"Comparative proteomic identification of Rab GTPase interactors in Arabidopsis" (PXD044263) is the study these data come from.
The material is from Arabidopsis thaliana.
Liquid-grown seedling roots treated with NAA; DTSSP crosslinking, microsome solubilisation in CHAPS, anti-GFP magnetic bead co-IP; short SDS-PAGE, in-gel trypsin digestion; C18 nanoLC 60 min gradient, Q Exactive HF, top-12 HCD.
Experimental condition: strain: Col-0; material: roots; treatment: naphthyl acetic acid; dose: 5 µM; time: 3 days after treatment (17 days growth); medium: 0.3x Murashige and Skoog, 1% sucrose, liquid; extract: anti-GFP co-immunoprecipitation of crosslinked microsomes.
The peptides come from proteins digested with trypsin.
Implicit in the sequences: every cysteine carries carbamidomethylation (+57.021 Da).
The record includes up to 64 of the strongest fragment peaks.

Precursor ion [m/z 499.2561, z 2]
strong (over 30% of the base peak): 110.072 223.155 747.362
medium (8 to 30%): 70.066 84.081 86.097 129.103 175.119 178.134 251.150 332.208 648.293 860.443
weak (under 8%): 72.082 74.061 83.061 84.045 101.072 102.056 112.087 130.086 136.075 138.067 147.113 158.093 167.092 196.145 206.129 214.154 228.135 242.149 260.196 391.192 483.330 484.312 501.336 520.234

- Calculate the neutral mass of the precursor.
  It is 996.498 Da, since (m/z − 1.00728) × 2 gives that value.

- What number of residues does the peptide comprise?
  8 residues.

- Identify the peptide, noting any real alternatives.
  HLVQESER [0.99]

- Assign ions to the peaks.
  immonium V: 72.08
immonium E-H2O: 84.05
immonium L/I: 86.10
immonium Q: 101.07
immonium E: 102.06
immonium H: 110.07
immonium R-NH3: 112.09
y1-NH3: 158.09
y1: 175.12
a2: 223.16
int VQ: 228.14
b2: 251.15
b3-H2O: 332.21
y3: 391.19
y4: 520.23
y5: 648.29
y6: 747.36
y7: 860.44

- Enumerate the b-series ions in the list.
  b2.

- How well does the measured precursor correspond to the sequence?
  From the calculated m/z, 499.2567, an error of -1.2 ppm follows.

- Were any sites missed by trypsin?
  None.